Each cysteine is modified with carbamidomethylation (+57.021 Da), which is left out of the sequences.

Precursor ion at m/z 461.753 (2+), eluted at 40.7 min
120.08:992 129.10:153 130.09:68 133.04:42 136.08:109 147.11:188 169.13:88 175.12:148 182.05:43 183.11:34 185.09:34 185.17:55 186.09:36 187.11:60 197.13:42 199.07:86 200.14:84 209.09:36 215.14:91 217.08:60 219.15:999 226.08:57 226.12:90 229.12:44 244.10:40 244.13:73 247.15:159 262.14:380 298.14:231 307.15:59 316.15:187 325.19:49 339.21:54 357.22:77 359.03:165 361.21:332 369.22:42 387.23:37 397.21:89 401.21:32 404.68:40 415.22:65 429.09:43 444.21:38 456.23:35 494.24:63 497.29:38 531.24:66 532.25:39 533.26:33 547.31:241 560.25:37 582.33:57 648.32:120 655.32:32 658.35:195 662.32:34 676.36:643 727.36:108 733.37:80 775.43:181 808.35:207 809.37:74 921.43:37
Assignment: FVESVVDK (0.99)
Modifications: none
Theoretical neutral mass: 921.4807 Da
Share of listed intensity explained: 66%
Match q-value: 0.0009
Fragment matches: 147.11 y1+ +K, 262.14 y2+ +D, 361.21 y3+ +V, 547.31 y5+ +SV, 676.36 y6+ +E, 775.43 y7+ +V, 247.15 b2+ +FV, 129.10 y1-H2O+, 130.09 y1-NH3+, 244.13 y2-H2O+, 658.35 y6-H2O+, 219.15 a2+, 187.11 int(SV), 199.07 int(ES-H2O), 217.08 int(ES), 229.12 int(VE), 298.14 int(VES-H2O), 316.15 int(VES), 401.21 int(SVVD), 415.22 int(VESV), 120.08 F immonium

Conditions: Digestion: trypsin. Instrument and fragmentation method: Orbitrap Fusion Lumos, HCD.